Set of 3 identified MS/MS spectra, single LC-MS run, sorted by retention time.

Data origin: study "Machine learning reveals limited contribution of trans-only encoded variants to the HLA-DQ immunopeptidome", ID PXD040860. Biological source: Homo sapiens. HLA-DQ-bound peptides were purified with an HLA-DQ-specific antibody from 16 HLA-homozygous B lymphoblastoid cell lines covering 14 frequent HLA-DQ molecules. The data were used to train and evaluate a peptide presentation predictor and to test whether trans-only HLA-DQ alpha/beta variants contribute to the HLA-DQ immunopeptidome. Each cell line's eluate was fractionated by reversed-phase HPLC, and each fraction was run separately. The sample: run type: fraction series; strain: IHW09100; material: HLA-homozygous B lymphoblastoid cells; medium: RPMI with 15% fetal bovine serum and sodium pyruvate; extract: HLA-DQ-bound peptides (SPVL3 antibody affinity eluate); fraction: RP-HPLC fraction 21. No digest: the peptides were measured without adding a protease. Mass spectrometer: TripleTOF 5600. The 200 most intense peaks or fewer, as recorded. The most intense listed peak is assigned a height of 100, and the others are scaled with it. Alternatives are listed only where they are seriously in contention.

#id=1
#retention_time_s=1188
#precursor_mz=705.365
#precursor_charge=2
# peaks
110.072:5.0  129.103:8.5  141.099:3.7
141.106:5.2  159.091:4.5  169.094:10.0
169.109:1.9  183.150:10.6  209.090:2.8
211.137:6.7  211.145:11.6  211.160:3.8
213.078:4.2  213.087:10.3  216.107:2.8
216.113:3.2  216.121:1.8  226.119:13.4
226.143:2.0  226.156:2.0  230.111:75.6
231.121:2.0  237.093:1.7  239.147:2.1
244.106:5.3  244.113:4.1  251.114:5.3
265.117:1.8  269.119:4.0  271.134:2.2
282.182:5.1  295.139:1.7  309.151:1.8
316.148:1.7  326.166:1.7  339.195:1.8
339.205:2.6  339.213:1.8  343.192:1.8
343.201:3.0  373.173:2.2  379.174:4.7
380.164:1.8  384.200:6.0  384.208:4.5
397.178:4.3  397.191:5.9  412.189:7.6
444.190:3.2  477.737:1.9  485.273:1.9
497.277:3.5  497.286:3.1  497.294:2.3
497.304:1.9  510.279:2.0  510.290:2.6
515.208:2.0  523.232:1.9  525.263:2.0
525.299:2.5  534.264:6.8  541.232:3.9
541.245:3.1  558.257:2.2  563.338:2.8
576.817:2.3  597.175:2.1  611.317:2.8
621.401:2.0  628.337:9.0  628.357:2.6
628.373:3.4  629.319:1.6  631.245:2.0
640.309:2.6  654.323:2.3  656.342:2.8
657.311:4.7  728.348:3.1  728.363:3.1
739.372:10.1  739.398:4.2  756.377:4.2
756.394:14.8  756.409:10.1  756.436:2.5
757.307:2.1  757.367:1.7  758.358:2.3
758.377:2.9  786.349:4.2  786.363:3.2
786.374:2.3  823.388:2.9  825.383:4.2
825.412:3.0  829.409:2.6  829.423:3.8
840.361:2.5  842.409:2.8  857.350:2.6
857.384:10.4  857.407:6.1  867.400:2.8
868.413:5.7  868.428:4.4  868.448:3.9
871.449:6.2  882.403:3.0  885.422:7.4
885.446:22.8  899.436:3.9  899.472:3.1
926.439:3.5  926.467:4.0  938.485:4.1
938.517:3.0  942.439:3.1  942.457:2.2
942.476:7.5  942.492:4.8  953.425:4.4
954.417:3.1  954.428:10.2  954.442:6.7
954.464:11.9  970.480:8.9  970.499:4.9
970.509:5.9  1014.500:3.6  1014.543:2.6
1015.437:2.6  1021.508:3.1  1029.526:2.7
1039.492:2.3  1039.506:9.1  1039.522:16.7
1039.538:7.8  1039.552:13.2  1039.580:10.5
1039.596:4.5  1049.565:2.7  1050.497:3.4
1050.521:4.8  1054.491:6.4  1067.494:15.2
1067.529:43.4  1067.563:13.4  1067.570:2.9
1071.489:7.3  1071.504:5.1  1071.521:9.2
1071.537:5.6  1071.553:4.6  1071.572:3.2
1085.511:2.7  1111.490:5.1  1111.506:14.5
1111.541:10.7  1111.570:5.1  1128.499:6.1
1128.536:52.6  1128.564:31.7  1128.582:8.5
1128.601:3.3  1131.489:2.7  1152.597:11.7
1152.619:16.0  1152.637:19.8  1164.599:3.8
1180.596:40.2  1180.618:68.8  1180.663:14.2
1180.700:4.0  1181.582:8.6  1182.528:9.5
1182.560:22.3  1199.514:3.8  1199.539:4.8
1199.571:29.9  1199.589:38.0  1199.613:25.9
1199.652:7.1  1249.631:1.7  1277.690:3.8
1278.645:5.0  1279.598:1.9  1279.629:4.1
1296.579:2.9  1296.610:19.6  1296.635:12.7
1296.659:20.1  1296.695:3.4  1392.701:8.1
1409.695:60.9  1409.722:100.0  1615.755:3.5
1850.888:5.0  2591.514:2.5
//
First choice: LPAGWEQRELPN
Reliability: secure
Lower-ranked matches: none in contention
Measured neutral mass: 1408.715 Da | Order taken from the database: none
Peak labels:
230.111 → y2
343.201 → y3
628.337 → y5
756.394 → y6
885.446 → y7
1071.521 → y8
1128.536 → y9
1199.589 → y10
1296.635 → y11
211.145 → b2
282.182 → b3
339.205 → b4
654.323 → b6
938.485 → b8
1067.529 → b9
534.264 → b9 2+
1180.618 → b10
1277.690 → b11
213.087 → y2-NH3
326.166 → y3-NH3
611.317 → y5-NH3
739.372 → y6-NH3
868.413 → y7-NH3
1054.491 → y8-NH3
1111.506 → y9-NH3
1181.582 → y10-H2O
1182.560 → y10-NH3
1278.645 → y11-H2O
1279.629 → y11-NH3
640.309 → y11-NH3 2+
1050.521 → b9-NH3
525.263 → b9-H2O 2+
183.150 → a2
1039.538 → a9
1152.619 → a10
1409.722 → p
226.119 → int(PAG)
444.190 → int(WEQ)
541.245 → int(PAGWE)
159.091 → W immonium

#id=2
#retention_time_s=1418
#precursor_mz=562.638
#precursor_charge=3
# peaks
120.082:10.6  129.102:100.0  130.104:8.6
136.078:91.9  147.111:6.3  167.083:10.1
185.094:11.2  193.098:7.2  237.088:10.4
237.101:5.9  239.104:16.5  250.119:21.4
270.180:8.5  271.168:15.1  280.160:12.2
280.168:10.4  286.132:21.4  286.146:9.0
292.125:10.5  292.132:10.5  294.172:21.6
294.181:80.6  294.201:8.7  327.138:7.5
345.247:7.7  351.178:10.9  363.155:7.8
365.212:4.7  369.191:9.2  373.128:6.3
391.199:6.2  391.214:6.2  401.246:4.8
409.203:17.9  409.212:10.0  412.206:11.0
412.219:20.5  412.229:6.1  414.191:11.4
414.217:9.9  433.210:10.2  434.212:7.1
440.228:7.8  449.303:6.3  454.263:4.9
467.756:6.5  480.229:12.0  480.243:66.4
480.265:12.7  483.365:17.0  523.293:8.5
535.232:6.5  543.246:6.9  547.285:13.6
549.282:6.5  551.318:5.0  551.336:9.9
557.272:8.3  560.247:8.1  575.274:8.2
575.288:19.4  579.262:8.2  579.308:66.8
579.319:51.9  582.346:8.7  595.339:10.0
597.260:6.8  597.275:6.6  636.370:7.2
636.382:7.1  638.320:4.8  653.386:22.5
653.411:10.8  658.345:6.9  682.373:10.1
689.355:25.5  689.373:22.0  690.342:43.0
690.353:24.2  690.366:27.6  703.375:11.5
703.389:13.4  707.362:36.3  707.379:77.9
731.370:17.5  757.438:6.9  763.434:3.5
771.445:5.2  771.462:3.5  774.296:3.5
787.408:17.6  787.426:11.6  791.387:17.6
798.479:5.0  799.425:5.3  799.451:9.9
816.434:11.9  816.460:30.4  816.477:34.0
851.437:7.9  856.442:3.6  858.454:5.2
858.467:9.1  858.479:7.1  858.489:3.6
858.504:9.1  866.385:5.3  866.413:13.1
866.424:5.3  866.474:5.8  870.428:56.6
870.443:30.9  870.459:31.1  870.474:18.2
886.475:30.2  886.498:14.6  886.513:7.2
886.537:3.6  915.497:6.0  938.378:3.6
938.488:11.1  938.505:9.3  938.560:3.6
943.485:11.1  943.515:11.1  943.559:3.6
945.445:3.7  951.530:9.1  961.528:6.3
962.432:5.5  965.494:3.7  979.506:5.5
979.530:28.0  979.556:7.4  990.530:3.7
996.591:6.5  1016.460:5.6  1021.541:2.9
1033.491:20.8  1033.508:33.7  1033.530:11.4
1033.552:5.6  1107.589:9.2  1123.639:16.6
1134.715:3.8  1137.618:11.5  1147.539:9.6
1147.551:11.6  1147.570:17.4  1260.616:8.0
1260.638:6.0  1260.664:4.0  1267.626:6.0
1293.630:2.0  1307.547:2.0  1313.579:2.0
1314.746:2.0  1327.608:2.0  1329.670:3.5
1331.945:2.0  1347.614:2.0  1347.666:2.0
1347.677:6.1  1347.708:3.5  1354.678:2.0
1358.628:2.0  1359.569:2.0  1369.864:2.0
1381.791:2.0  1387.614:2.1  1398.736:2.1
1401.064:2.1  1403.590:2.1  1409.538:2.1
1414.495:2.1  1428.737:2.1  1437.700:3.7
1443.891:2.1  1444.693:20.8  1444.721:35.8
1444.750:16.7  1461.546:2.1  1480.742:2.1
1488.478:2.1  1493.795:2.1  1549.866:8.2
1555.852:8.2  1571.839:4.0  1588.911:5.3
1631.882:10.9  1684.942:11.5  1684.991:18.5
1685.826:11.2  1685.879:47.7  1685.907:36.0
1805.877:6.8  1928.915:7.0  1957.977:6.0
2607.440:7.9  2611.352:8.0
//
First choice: IKPSINYYQVADFK
Reliability: secure
Lower-ranked matches: none in contention
Measured neutral mass: 1684.892 Da | Order taken from the database: I1-K2
Peak labels:
147.111 → y1
294.181 → y2
409.212 → y3
480.243 → y4
579.319 → y5
707.379 → y6
870.443 → y7
1033.491 → y8
1147.539 → y9
1260.616 → y10
1347.666 → y11
1444.721 → y12
270.180 → b5 2+
653.386 → b6
816.460 → b7
979.530 → b8
1107.589 → b9
129.102 → y1-H2O
391.199 → y3-H2O
689.355 → y6-H2O
690.342 → y6-NH3
1016.460 → y8-NH3
1329.670 → y11-H2O
636.370 → b6-NH3
798.479 → b7-H2O
799.451 → b7-NH3
961.528 → b8-H2O
595.339 → b10-NH3 2+
1260.664 → b11-NH3
951.530 → a8
1685.879 → p
412.219 → int(PSIN)
433.210 → int(VADF)
575.288 → int(PSINY)
120.082 → F immonium
136.078 → Y immonium
130.104 → y1-H2O M+1

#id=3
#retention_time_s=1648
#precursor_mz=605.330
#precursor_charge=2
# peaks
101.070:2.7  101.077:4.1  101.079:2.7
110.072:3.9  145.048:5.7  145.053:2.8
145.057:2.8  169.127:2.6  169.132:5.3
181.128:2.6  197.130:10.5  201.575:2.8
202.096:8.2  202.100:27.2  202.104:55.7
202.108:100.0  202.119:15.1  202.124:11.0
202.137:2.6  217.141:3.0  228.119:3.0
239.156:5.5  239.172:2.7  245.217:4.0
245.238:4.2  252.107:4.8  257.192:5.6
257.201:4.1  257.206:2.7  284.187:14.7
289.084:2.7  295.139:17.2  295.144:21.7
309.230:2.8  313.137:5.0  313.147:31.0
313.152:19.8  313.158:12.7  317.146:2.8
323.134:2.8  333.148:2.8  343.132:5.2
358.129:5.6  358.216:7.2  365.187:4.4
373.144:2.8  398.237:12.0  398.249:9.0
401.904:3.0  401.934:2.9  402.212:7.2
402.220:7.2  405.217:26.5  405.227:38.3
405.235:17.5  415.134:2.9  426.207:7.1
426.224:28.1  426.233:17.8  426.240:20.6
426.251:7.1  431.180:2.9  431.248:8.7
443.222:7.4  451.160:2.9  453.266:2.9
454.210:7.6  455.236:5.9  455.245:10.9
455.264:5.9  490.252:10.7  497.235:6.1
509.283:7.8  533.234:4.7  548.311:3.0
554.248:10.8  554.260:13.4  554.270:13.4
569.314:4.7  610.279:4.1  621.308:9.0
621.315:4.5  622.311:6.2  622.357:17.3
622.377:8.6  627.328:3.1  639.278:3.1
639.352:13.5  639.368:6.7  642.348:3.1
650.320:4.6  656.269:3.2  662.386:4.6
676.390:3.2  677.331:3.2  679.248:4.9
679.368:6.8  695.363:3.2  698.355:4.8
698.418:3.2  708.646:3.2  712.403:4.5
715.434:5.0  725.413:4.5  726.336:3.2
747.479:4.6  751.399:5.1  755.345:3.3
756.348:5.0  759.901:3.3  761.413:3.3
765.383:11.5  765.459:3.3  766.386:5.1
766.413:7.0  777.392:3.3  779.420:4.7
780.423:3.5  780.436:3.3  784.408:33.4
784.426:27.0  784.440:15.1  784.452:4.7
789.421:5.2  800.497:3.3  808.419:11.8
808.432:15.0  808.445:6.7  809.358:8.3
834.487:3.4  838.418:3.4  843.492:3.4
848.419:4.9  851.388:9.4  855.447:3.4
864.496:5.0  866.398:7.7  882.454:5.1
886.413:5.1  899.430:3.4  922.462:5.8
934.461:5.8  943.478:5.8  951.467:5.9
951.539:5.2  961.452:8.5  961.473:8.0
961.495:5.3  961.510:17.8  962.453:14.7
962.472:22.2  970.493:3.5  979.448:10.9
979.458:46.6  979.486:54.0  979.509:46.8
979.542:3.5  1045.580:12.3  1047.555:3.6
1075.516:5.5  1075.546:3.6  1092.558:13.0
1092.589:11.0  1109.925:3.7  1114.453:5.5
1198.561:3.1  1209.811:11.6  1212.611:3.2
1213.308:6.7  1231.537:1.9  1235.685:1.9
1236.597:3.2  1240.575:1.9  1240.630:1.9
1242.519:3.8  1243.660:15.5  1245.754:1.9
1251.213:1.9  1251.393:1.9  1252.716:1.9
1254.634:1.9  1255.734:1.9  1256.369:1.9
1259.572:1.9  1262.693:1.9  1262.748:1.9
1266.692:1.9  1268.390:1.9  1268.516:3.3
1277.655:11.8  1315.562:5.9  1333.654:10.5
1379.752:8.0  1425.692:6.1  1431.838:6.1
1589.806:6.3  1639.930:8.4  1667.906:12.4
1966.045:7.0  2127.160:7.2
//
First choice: PSQLPVGENGIV
Reliability: secure
Lower-ranked matches: none in contention
Measured neutral mass: 1208.645 Da | Order taken from the database: P1-Q3, P5-V6
Peak labels:
784.426 → y8
313.152 → b3
426.233 → b4
622.357 → b6
679.368 → b7
808.419 → b8
922.462 → b9
979.486 → b10
1092.558 → b11
766.413 → y8-H2O
295.139 → b3-H2O
961.473 → b10-H2O
962.453 → b10-NH3
1075.516 → b11-NH3
398.237 → a4
780.423 → a8
101.070 → Q immonium